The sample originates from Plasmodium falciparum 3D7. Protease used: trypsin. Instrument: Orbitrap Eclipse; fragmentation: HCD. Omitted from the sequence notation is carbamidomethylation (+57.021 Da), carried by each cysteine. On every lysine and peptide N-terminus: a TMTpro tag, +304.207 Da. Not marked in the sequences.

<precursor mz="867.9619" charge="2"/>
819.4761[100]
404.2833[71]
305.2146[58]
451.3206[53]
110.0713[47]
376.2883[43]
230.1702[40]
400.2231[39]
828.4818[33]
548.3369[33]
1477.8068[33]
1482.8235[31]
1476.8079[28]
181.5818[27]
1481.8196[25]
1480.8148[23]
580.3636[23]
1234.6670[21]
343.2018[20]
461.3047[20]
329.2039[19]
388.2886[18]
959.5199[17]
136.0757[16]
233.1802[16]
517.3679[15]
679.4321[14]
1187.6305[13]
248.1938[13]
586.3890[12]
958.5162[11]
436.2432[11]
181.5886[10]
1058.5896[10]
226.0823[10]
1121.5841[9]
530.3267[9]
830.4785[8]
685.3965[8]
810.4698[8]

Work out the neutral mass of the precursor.
The m/z less the proton mass (1.00728), all multiplied by 2, is 1733.909 Da.

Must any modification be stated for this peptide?
Yes, it bears phosphorylation on S3.

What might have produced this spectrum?
* VLS[+79.9663]NEEVEK	99%

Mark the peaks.
404.2833 is b1+ | 305.2146 is whole tag | 451.3206 is y1+ | 376.2883 is a1+ | 580.3636 is y2+ | 517.3679 is b2+ | 679.4321 is y3+ | 586.3890 is b3-H3PO4+ | 958.5162 is b6-H3PO4+

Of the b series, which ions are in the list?
b1 and b2.

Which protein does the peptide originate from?
Uncharacterized protein (PF3D7_0706500, C0H4L6), residues 726 to 734.

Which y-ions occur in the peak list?
y1, y2 and y3.